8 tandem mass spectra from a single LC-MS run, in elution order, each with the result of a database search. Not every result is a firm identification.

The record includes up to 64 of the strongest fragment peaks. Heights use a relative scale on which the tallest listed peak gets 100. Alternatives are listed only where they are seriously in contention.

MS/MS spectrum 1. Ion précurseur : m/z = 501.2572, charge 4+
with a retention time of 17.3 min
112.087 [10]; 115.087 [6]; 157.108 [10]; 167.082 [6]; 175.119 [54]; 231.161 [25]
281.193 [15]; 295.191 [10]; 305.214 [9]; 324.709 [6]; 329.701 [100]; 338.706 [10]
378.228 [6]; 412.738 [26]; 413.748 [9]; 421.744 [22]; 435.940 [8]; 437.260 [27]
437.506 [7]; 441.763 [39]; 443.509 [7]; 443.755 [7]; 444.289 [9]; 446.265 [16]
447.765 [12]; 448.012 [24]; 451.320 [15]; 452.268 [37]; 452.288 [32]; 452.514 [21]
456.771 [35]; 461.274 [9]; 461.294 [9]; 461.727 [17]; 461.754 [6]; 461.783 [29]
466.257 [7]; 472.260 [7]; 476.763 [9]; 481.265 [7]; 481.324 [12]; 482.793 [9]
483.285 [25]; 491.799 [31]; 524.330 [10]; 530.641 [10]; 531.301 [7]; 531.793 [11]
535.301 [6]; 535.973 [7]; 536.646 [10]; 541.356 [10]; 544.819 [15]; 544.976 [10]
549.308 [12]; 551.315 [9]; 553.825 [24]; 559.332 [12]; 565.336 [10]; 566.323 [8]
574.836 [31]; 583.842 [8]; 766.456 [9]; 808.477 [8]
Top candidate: (tmtpro)-RQS(ph)PS(ph)PSTRPIRR (0.75); else (tmtpro)-RQS(ph)PSPS(ph)TRPIRR (0.10); else (tmtpro)-RQS(ph)PSPST(ph)RPIRR (0.05)
Localization is not certain.
Taxon: Homo sapiens
Measured neutral mass: 2001.000 Da
Labelled peaks for the leading candidate: R-NH3 immonium 112.087, y1-H2O 157.108, y1 175.119, b1++ 231.161, b2++ 295.191, cleaved tag 305.214, b3-H3PO4++ 329.701, b4-H3PO4++ 378.228, b5-H3PO4++ 461.727, parent-H3PO4++++ 476.763, y8-H2O++ 482.793, y8-NH3++ 483.285, y8++ 491.799, y4-NH3 524.330, y4 541.356, y10-H3PO4++ 574.836

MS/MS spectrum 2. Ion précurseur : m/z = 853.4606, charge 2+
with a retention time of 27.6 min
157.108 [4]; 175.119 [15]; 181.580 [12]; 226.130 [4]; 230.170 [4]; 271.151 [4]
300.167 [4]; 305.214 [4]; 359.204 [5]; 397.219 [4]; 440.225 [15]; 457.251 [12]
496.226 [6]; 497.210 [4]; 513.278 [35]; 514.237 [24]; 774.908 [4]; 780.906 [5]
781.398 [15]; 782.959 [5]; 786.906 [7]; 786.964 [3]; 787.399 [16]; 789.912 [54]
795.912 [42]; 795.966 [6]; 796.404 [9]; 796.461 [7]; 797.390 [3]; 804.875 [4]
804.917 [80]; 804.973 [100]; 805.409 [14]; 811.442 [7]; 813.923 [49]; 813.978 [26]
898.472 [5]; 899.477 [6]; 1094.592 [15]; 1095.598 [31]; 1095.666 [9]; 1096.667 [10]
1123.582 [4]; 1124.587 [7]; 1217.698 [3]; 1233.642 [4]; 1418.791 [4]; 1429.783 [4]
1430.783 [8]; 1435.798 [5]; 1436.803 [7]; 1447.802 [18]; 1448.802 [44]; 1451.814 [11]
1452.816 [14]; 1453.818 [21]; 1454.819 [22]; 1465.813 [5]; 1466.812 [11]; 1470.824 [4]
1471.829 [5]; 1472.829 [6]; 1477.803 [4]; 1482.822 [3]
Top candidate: (tmtpro)-STTK(tmtpro)S(ph)PGPSR (0.40); else (tmtpro)-S(ph)TTK(tmtpro)SPGPSR (0.30); else (tmtpro)-STT(ph)K(tmtpro)SPGPSR (0.10); else (tmtpro)-ST(ph)TK(tmtpro)SPGPSR (0.10)
Localization is not certain.
Taxon: Homo sapiens
Measured neutral mass: 1704.907 Da
Labelled peaks for the leading candidate: y1-H2O 157.108, y1 175.119, cleaved tag 305.214, y3 359.204, y5 513.278, b5-H3PO4 1095.666, b5-H3PO4 isotope 1096.667

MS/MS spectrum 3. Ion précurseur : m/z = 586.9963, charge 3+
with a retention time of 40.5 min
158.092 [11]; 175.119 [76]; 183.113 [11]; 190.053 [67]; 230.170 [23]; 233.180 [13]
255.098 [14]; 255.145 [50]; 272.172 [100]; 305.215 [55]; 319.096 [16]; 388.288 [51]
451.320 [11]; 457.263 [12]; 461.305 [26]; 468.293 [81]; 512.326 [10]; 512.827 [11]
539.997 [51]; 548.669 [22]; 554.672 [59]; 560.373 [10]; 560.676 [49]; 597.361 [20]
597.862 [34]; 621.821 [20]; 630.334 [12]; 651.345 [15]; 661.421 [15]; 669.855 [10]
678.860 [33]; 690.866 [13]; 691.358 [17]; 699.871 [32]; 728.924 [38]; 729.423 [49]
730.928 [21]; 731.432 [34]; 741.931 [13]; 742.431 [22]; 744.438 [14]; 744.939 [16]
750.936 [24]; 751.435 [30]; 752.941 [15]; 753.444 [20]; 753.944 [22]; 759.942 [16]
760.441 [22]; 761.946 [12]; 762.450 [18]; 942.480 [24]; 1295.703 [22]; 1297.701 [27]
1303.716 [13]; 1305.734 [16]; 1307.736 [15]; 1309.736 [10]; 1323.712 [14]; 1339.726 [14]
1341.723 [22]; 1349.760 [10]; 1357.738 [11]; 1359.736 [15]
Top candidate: (tmtpro)-K(tmtpro)GTQTS(ph)PVPR (0.80); else (tmtpro)-K(tmtpro)GTQT(ph)SPVPR (0.10)
Localization is not certain.
Taxon: Homo sapiens
Measured neutral mass: 1757.967 Da
Labelled peaks for the leading candidate: y1-NH3 158.092, y1 175.119, y2-NH3 255.145, y2 272.172, cleaved tag 305.215, y4 468.293, b4++ 512.326, b4++ isotope 512.827, b6-H3PO4++ 597.361

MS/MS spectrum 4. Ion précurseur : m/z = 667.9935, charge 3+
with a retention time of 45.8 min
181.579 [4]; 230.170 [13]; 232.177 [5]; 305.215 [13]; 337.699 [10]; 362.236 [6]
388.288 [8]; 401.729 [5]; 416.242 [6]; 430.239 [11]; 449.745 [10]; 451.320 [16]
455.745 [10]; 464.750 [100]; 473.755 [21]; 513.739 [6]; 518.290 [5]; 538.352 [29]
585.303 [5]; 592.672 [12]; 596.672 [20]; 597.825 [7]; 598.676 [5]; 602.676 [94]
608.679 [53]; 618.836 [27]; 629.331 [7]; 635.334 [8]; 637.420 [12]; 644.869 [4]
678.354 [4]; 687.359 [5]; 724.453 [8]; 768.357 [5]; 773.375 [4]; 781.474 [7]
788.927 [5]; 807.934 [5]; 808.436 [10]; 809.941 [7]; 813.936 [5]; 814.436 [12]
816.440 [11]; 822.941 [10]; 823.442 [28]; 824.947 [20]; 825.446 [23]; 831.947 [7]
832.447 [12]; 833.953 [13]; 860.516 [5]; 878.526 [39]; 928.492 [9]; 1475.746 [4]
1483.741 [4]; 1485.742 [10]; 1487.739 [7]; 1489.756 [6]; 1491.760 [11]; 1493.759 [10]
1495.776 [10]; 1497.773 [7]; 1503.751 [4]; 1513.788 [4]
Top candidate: (tmtpro)-GSS(ph)RQGS(ph)PGSVSK(tmtpro) (0.70); else (tmtpro)-GS(ph)SRQGS(ph)PGSVSK(tmtpro) (0.25)
Localization is not certain.
Taxon: Homo sapiens
Measured neutral mass: 2000.959 Da
Labelled peaks for the leading candidate: cleaved tag 305.215, b4-H3PO4++ 337.699, b1 362.236, b5-H3PO4++ 401.729, b6-H3PO4++ 430.239, y1 451.320, b7-H3PO4++ 513.739, b3-H3PO4 518.290, y2 538.352, parent-H3PO4+++ 635.334, y3 637.420, y10-H3PO4++ 644.869, y4 724.453, y11-H2O++ 768.357, y5 781.474, y6-H2O 860.516, y6 878.526

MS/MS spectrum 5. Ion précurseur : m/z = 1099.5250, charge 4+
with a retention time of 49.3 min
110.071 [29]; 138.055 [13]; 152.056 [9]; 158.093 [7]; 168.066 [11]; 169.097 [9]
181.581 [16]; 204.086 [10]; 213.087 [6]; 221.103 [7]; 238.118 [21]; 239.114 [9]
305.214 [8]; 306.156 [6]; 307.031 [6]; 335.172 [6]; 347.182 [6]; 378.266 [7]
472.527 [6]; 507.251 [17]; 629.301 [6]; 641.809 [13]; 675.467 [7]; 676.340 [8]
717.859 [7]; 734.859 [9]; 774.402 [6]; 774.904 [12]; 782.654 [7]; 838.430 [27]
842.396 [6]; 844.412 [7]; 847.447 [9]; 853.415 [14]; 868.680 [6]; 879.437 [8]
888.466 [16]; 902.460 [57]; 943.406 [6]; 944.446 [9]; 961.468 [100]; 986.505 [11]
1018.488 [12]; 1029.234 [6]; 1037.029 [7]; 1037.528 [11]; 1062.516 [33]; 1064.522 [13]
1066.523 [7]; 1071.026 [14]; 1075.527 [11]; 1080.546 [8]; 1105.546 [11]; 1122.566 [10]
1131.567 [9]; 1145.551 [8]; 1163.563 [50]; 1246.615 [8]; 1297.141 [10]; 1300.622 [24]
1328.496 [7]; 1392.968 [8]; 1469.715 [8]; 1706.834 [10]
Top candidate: (tmtpro)-TQSEESRPQSLQQPATSTTETPAS(ph)PAHTTPQTQSTSGR (0.80); else (tmtpro)-TQSEESRPQSLQQPATSTTET(ph)PASPAHTTPQTQSTSGR (0.05)
Localization is not certain.
Taxon: Homo sapiens
Measured neutral mass: 4394.071 Da
Labelled peaks for the leading candidate: H immonium 110.071, y1-NH3 158.093, internal PA 169.097, internal HT-H2O 221.103, internal HT 239.114, cleaved tag 305.214, internal PAH 306.156, a1 378.266, y5 507.251, y12-H2O++ 641.809, b10++ 717.859, y14++ 734.859, b11++ 774.402, b12++ 838.430, y17-H3PO4++ 853.415, b5 879.437, b13++ 902.460, y9-NH3 944.446, y9 961.468, b15++ 986.505, b16++ 1037.029, b16++ isotope 1037.528, y10 1062.516, b17++ 1080.546, b7-NH3 1105.546, b7 1122.566, y11 1163.563, y12 1300.622

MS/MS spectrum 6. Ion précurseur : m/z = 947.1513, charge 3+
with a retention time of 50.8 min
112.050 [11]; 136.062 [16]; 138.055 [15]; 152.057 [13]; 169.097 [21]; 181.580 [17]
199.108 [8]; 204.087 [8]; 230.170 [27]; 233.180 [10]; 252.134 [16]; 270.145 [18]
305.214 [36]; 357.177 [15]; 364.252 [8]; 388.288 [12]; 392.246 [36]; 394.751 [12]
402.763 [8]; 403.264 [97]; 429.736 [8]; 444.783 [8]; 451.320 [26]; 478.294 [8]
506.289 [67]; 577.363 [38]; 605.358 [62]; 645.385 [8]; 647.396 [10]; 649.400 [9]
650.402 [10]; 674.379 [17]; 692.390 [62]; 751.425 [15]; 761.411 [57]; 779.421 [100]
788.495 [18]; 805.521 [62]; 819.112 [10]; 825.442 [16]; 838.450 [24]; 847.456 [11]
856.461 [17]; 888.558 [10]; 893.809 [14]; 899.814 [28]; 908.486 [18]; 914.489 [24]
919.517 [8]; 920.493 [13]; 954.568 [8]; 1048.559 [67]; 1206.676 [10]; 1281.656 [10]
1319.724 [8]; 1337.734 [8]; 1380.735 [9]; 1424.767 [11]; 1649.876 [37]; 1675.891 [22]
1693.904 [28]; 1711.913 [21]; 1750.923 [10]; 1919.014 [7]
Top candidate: (tmtpro)-SNVSSPATPTASSSSSTT(ph)PTRK(tmtpro) (0.95)
Modified residues: a TMTpro tag on the N-terminus, phosphorylation on T18 and a TMTpro tag on K22
Elemental formula: C102[13C]14H198N29[15N]4O46P
Taxon: Homo sapiens
Measured neutral mass: 2838.432 Da
Residues whose order the peaks leave open: P6-T8, P9-T18, P19-R21
Labelled peaks: internal PA 169.097, internal TP 199.108, internal PAT-H2O 252.134, internal PAT 270.145, cleaved tag 305.214, internal SPAT 357.177, a1 364.252, b1 392.246, y4-NH3++ 394.751, y4++ 403.264, y5-H3PO4++ 444.783, y1 451.320, a2 478.294, b2 506.289, a3 577.363, b3 605.358, b4-H2O 674.379, b4 692.390, a5 751.425, b5-H2O 761.411, b5 779.421, y4-NH3 788.495, y4 805.521, y14-H3PO4++ 847.456, y5-H3PO4 888.558, parent-H3PO4+++ 914.489, b8 1048.559, y10-H3PO4 1337.734, y11-H3PO4 1424.767, y14-H3PO4 1693.904

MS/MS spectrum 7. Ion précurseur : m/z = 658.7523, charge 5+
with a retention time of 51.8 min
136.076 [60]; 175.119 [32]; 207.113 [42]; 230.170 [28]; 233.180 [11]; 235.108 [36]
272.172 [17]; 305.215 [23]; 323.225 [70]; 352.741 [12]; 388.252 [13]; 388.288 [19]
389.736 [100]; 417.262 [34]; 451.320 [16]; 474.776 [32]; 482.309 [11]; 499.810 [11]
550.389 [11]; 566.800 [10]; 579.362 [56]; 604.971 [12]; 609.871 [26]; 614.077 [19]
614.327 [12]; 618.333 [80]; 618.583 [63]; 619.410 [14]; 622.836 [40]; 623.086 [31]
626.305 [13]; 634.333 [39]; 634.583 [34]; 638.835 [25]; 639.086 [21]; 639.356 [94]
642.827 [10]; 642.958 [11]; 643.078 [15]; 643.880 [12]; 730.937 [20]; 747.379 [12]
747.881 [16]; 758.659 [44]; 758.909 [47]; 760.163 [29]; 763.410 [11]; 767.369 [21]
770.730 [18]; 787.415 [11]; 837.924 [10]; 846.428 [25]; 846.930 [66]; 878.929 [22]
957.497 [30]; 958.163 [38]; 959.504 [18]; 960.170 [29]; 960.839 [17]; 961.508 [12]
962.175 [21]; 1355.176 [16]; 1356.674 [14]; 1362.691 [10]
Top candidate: (tmtpro)-YAT(ph)PAPSAK(tmtpro)SS(ph)PSK(tmtpro)HQPPPIR (0.20); else (tmtpro)-YAT(ph)PAPS(ph)AK(tmtpro)SSPSK(tmtpro)HQPPPIR (0.10); else (tmtpro)-Y(ph)AT(ph)PAPSAK(tmtpro)SSPSK(tmtpro)HQPPPIR (0.10); else (tmtpro)-YAT(ph)PAPSAK(tmtpro)S(ph)SPSK(tmtpro)HQPPPIR (0.05)
Localization is not certain.
Measured neutral mass: 3288.725 Da
Labelled peaks for the leading candidate: Y immonium 136.076, y1 175.119, cleaved tag 305.215, y4 482.309, y5 579.362, y10++ 730.937

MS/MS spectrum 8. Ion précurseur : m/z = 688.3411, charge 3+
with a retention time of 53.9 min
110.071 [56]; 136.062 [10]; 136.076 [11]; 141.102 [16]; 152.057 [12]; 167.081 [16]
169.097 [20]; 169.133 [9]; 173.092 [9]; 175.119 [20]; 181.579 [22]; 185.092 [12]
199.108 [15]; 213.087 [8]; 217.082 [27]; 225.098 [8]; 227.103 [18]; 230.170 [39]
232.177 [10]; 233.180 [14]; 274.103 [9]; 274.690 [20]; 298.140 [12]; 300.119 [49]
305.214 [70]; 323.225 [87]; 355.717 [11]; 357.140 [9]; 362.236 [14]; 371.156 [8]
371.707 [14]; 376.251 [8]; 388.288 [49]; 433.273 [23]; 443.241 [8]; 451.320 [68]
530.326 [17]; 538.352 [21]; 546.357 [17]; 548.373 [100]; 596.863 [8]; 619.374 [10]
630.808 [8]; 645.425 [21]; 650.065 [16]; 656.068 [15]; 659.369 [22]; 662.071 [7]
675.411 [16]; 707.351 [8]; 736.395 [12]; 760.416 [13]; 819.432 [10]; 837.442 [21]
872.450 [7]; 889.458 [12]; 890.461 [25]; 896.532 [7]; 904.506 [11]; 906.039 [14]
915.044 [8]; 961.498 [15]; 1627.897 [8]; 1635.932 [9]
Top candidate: (tmtpro)-SQS(ph)FTHSPSGDPK(tmtpro) (0.40); else (tmtpro)-S(ph)QSFTHSPSGDPK(tmtpro) (0.20); else (tmtpro)-SQSFTHS(ph)PSGDPK(tmtpro) (0.20); else (tmtpro)-SQSFT(ph)HSPSGDPK(tmtpro) (0.10)
Localization is not certain.
Taxon: Homo sapiens
Measured neutral mass: 2062.001 Da
Labelled peaks for the leading candidate: H immonium 110.071, y2++ 274.690, cleaved tag 305.214, internal PSGD 357.140, y1 451.320, y2 548.373, b4-H3PO4 736.395, b5-H3PO4 837.442, y6 904.506

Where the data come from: In terms of species, the sample is from Homo sapiens. Sample details: material: cortical organoids. Protease used: trypsin. Note that the data were acquired on Orbitrap Fusion Lumos with HCD fragmentation.